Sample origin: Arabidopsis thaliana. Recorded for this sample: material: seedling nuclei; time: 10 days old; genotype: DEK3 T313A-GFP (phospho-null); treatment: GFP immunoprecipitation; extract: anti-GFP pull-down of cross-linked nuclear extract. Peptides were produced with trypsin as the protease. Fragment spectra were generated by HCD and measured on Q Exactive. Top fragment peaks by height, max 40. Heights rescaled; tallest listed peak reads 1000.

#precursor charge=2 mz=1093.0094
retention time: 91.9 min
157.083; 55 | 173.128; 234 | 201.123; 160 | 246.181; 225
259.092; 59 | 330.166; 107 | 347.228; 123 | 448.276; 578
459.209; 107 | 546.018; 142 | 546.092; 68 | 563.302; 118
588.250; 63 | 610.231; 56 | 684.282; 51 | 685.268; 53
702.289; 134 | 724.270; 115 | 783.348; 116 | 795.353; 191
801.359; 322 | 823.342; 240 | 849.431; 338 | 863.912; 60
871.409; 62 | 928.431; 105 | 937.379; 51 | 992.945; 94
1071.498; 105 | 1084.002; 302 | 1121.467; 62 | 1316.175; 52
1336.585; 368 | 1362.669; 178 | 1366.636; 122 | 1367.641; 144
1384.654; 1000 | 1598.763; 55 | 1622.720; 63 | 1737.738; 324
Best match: SIEEENVPTTVDSGAADTTVK and a sodium ion in place of a proton (+21.982 Da), position not fixed by the fragments
Est. probability: 90%
Competing matches: none
Measured neutral mass: 2184.004 Da
Peak identities:
| m/z | ion |
|---|---|
| 173.128 | a2 |
| 201.123 | b2 |
| 246.181 | y2 |
| 259.092 | internal EE |
| 330.166 | b3 |
| 347.228 | y3 |
| 448.276 | y4 |
| 459.209 | b4 |
| 563.302 | y5 |
| 588.250 | b5 |
| 684.282 | b6-H2O |
| 685.268 | b6-NH3 |
| 702.289 | b6 |
| 783.348 | b7-H2O |
| 801.359 | b7 |
| 849.431 | y9 |
| 863.912 | y17²⁺ |
| 928.431 | y18²⁺ |
| 992.945 | y19²⁺ |
| 1084.002 | precursor-H2O²⁺ |
| 1336.585 | b12 |
| 1366.636 | y14-H2O |
| 1367.641 | y14-H2O+i |
| 1384.654 | y14 |
| 1622.720 | b16 |
| 1737.738 | b17 |